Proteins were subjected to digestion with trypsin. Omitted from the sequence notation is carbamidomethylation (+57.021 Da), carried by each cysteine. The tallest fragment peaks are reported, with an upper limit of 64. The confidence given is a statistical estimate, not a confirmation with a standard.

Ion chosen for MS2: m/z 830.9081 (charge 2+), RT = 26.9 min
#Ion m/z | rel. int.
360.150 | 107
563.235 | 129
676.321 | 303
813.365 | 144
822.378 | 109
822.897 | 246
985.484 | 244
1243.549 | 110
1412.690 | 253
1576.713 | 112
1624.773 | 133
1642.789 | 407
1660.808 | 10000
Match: FTEANIHEETASLAK
P(correct): 0.90
Modifications: none
Elemental formula: C72H113N19O26
Explained intensity: 93%
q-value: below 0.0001
Measured neutral mass: 1659.802 Da
Peaks accounted for:
| m/z | ion |
|---|---|
| 360.150 | b3-H2O |
| 563.235 | b5 |
| 676.321 | b6 |
| 813.365 | b7 |
| 822.378 | p-NH3²⁺ |
| 985.484 | y9 |
| 1243.549 | b11 |
| 1412.690 | y13 |
| 1660.808 | p |